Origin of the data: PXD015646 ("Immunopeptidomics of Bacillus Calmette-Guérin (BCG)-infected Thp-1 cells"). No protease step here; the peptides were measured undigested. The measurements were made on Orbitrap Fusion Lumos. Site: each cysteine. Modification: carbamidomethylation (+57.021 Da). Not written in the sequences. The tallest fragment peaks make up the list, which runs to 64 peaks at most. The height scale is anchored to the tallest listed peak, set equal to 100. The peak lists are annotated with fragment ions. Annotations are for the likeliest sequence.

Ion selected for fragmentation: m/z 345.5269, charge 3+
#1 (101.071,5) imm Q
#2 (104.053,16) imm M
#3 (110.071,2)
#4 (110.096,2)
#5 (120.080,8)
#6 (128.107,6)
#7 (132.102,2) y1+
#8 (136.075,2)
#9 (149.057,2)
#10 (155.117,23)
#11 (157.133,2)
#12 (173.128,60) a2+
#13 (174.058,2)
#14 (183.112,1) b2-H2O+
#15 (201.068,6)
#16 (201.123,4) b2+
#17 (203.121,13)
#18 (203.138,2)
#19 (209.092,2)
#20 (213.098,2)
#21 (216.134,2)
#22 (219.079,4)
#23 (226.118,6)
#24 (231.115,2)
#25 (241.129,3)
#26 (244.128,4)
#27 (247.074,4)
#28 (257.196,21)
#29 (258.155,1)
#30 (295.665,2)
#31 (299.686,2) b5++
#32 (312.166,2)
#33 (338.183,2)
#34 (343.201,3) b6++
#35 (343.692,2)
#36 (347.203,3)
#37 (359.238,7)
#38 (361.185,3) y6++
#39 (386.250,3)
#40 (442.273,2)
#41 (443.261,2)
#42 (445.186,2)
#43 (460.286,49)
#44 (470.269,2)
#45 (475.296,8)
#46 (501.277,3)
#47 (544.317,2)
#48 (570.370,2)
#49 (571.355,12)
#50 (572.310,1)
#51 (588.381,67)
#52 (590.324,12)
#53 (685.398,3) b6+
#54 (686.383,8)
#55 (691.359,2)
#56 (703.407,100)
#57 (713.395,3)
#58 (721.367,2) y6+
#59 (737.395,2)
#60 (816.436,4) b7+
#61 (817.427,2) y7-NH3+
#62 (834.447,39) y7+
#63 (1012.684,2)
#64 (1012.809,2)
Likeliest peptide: SLLQRSMSL
Probability correct: 75%
Close rivals: VTQSRLMSI (confidence 25%)
Another precursor seems to contribute: TVMDKTRAL, 3+, precursor 345.53. Ions: y2+ 203.138, y3+ 359.238, y4+ 460.286, y5+ 588.381, y6+ 703.407